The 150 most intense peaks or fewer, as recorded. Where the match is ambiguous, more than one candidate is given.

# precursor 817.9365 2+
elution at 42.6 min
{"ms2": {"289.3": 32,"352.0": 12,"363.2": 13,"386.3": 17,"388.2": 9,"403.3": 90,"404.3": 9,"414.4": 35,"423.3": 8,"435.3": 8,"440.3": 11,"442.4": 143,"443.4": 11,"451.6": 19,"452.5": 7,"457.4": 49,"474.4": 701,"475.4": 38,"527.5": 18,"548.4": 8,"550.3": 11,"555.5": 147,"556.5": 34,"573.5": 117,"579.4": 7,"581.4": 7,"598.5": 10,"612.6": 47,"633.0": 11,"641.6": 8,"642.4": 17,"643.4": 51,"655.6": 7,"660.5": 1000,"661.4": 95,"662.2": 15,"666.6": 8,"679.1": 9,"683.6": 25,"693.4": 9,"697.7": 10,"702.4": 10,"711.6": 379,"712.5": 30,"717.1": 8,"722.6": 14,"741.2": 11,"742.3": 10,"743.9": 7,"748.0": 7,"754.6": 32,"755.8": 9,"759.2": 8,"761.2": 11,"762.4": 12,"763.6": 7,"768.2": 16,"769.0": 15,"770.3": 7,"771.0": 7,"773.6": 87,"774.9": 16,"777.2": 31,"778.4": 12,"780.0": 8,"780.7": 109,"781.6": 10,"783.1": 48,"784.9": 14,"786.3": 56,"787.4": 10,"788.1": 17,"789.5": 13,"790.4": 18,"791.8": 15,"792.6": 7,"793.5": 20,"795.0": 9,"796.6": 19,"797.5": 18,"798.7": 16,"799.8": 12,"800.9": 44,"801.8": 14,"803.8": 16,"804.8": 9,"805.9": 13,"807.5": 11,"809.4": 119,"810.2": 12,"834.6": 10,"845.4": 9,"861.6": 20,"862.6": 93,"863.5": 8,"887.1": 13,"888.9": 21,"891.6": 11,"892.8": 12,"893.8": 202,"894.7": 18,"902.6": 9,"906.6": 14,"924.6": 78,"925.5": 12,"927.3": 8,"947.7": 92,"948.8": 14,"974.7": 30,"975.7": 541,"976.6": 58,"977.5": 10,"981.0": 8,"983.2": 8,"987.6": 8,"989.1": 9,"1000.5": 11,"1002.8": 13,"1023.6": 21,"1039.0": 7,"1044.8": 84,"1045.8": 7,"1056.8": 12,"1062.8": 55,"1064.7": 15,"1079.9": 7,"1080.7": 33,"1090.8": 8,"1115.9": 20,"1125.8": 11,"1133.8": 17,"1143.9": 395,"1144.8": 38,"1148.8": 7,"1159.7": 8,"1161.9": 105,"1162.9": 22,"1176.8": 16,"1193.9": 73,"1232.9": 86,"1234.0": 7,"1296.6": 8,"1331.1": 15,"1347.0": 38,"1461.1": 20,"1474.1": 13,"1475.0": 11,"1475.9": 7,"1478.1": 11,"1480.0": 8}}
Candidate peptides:
* [TMTpro]-HIGVC[Trioxidation]ISVANNR | about even, 45%
* [TMTpro]-HLGVC[Trioxidation]ISVANNR | about even, 45%
Observed mass: 1633.858 Da
Assignments (top candidate): 289.3 y2, 403.3 y3, 474.4 y4, 573.5 y5, 660.5 y6, 773.6 y7, 924.6 y8, 1023.6 y9, 1080.7 y10, 1193.9 y11, 442.4 b1, 555.5 b2, 612.6 b3, 711.6 b4, 862.6 b5, 975.7 b6, 1062.8 b7, 1161.9 b8, 1232.9 b9, 1347.0 b10, 457.4 y4-NH3, 643.4 y6-NH3, 1044.8 b7-H2O, 1143.9 b8-H2O, 414.4 a1, 683.6 a4, 947.7 a6, 809.4 parent-H2O 2+, 404.3 y3 13C, 443.4 b1 13C, 475.4 y4 13C, 661.4 y6 13C, 712.5 b4 13C, 863.5 b5 13C, 925.5 y8 13C, 976.6 b6 13C, 1045.8 b7-H2O 13C, 1144.8 b8-H2O 13C, 1162.9 b8 13C, 1234.0 b9 13C

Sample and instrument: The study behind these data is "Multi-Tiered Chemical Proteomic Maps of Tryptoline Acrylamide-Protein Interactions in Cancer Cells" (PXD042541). The sample was taken from Homo sapiens. Experimental condition: strain: Ramos; material: cells. Peptides were produced with trypsin as the protease. Ions fragmented via CID. MS2 resolution: low (0.5 m/z tolerance).